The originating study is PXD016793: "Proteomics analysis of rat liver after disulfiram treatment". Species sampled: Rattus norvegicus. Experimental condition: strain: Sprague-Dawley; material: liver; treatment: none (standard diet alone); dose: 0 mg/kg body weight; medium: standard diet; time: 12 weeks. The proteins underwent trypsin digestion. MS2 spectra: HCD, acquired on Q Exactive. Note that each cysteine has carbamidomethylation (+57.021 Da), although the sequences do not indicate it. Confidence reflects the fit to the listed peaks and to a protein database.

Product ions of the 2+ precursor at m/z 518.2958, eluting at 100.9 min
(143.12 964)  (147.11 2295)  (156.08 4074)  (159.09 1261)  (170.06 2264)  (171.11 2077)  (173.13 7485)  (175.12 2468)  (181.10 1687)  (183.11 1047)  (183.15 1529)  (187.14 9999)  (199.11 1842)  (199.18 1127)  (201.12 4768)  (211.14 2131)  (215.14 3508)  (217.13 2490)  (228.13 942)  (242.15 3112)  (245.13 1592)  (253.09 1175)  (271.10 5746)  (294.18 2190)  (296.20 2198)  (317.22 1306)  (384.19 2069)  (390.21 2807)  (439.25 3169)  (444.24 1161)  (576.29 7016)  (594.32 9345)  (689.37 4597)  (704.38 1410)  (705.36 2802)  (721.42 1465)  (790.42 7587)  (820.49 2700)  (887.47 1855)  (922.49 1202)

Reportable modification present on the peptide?
None.

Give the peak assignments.
m/z 156.08: y1
m/z 173.13: a2
m/z 183.11: b2-H2O
m/z 201.12: b2
m/z 253.09: y2-H2O
m/z 271.10: y2
m/z 296.20: b3-H2O
m/z 384.19: y3
m/z 439.25: int PLID
m/z 594.32: y5
m/z 704.38: y6-H2O
m/z 705.36: y6-NH3
m/z 922.49: y8

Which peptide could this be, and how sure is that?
{"LSIQPLIDH": "confident, 99%"}

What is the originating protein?
RCG21708, isoform CRA_a (Mettl27, A6J0G7), residues 245 to 253.